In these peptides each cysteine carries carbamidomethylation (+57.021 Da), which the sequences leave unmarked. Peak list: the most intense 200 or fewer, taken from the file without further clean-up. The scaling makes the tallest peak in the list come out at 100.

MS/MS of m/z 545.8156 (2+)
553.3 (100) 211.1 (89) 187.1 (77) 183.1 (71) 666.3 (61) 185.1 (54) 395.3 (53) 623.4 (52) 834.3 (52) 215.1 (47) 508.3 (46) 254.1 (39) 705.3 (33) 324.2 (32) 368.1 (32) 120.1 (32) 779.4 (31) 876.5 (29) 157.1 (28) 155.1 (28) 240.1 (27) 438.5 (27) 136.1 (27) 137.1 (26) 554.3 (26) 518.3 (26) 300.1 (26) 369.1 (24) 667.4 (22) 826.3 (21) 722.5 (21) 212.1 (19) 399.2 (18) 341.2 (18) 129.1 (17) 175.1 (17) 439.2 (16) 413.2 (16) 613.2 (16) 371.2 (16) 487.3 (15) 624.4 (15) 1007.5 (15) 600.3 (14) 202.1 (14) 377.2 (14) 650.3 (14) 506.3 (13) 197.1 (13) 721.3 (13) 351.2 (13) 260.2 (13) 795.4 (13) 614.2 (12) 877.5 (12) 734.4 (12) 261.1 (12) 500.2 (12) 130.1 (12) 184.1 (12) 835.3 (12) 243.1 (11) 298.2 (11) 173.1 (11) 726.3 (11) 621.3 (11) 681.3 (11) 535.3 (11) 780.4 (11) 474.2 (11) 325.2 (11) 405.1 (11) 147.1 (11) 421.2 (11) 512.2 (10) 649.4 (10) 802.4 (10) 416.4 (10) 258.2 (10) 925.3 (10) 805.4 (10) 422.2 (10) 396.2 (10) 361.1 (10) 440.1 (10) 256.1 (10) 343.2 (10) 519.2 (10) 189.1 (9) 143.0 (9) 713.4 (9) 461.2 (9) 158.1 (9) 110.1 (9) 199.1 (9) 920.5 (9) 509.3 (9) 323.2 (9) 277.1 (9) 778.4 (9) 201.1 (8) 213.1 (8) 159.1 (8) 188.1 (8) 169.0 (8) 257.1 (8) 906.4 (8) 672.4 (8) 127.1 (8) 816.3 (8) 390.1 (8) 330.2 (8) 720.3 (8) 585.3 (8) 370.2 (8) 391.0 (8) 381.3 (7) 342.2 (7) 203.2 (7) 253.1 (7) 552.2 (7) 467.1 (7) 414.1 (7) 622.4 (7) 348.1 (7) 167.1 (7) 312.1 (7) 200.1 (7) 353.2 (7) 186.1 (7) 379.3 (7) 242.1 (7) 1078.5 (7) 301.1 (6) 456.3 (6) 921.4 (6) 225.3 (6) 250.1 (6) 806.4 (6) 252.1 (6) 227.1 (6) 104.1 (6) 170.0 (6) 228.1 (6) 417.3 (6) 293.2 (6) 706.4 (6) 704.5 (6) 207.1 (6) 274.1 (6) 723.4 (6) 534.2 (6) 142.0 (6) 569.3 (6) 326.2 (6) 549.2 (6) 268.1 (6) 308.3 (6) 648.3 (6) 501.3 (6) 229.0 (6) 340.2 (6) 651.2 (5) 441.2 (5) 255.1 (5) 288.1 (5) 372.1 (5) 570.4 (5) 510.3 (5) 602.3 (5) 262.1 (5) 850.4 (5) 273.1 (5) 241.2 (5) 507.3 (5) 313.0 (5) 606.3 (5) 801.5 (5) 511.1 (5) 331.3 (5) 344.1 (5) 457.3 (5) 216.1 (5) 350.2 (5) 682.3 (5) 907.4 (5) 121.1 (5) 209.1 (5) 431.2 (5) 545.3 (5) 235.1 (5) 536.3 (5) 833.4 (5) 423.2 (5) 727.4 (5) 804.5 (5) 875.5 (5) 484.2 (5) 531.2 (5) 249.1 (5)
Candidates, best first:
1) DVPLLPSDVK(+8.01) | 99%
Molecular formula: C43[13C]6H83N9[15N]2O16
Calculated mass: 1089.6161 Da
Intensity explained: 22%
Cleavages seen: 8 of 9
From protein: Helicase MOV-10 (MOV10, Q9HCE1)
Taxon: Homo sapiens
Observed mass: 1089.617 Da
Fragment assignments: 155.1: y1, 254.1: y2, 369.1: y3, 456.3: y4, 553.3: y5, 277.1: y5^2, 666.3: y6, 779.4: y7, 876.5: y8, 215.1: b2, 312.1: b3, 351.2: y3-H2O, 535.3: y5-H2O, 648.3: y6-H2O, 649.4: y6-NH3, 197.1: b2-H2O, 187.1: a2, 370.2: y3 isotope, 554.3: y5 isotope, 667.4: y6 isotope, 780.4: y7 isotope, 877.5: y8 isotope

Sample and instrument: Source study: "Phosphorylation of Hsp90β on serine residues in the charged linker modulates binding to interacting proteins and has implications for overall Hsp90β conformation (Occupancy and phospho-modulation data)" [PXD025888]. This one is from Homo sapiens. Instrument used: Orbitrap Fusion. Fragments were measured at unit resolution, so match them within 0.5 m/z.